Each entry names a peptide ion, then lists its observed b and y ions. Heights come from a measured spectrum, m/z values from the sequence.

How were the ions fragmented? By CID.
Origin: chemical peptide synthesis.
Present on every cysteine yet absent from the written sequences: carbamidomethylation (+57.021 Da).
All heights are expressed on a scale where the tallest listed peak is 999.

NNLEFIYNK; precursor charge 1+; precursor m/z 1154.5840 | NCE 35
342.177 (140) "b3"
424.219 (569) "y3"
471.220 (210) "b4"
537.303 (490) "y4"
618.288 (619) "b5"
684.372 (999) "y5"
731.372 (599) "b6"
813.414 (410) "y6"
894.436 (320) "b7"
926.498 (260) "y7"
1008.479 (140) "b8"
1040.541 (160) "y8"

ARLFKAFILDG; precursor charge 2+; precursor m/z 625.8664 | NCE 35
191.066 (26) "y2"
228.146 (91) "b2"
304.150 (65) "y3"
341.230 (169) "b3"
417.234 (52) "y4"
474.295 (285) "b8²⁺"
488.298 (234) "b4"
512.297 (65) "y9²⁺"
530.837 (324) "b9²⁺"
564.303 (39) "y5"
588.350 (999) "b10²⁺"
590.348 (65) "y10²⁺"
616.393 (558) "b5"
687.430 (130) "b6"
763.435 (26) "y7"
834.498 (143) "b7"
947.583 (272) "b8"
1023.587 (13) "y9"

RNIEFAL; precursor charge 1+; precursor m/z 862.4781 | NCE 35
271.151 (70) "b2"
350.207 (20) "y3"
384.235 (80) "b3"
479.250 (30) "y4"
513.278 (999) "b4"
660.346 (300) "b5"
706.377 (20) "y6"
731.383 (639) "b6"

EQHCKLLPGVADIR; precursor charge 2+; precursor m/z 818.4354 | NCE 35
288.203 (400) "y2"
395.167 (60) "b3"
403.230 (20) "y3"
474.267 (30) "y4"
477.293 (10) "y9²⁺"
541.340 (20) "y10²⁺"
555.198 (70) "b4"
573.336 (30) "y5"
621.355 (50) "y11²⁺"
630.357 (50) "y6"
683.293 (100) "b5"
689.885 (460) "y12²⁺"
727.410 (999) "y7"
731.380 (20) "b13²⁺"
753.914 (240) "y13²⁺"
796.377 (180) "b6"
840.494 (360) "y8"
909.461 (430) "b7"
953.578 (300) "y9"
1006.514 (20) "b8"
1063.535 (10) "b9"
1081.673 (160) "y10"
1162.604 (50) "b10"
1233.641 (30) "b11"
1241.703 (140) "y11"
1348.668 (430) "b12"
1378.762 (20) "y12"
1461.752 (40) "b13"

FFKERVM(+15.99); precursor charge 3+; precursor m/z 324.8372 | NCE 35
166.053 (20) "y1"
265.122 (10) "y2"
276.644 (20) "b4²⁺"
295.144 (20) "b2"
339.684 (200) "y5²⁺"
354.695 (50) "b5²⁺"
404.229 (70) "b6²⁺"
413.218 (999) "y6²⁺"
421.223 (20) "y3"
550.265 (40) "y4"